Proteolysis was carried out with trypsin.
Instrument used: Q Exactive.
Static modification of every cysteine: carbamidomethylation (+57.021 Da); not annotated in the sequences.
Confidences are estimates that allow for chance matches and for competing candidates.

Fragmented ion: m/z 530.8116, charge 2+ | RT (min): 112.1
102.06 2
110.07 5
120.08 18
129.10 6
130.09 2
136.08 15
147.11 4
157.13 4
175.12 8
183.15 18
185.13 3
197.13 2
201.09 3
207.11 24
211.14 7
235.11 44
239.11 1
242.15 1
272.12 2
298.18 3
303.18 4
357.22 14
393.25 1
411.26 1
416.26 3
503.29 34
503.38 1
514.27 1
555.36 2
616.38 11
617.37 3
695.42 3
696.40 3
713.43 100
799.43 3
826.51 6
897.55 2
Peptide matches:
1. YAIPISIAGR [70%]
2. YAIPISLAGR [30%]
What each peak is for the leading candidate:
immonium Y: 136.08
int AI-CO: 157.13
y1: 175.12
int IP-CO: 183.15
int AI: 185.13
a2: 207.11
int IP: 211.14
b2: 235.11
int IAG: 242.15
int PIS: 298.18
y3: 303.18
y7(2+): 357.22
int IPIS: 411.26
y4: 416.26
y5: 503.29
y6: 616.38
y7-H2O: 695.42
y7-NH3: 696.40
y7: 713.43
y8: 826.51
y9: 897.55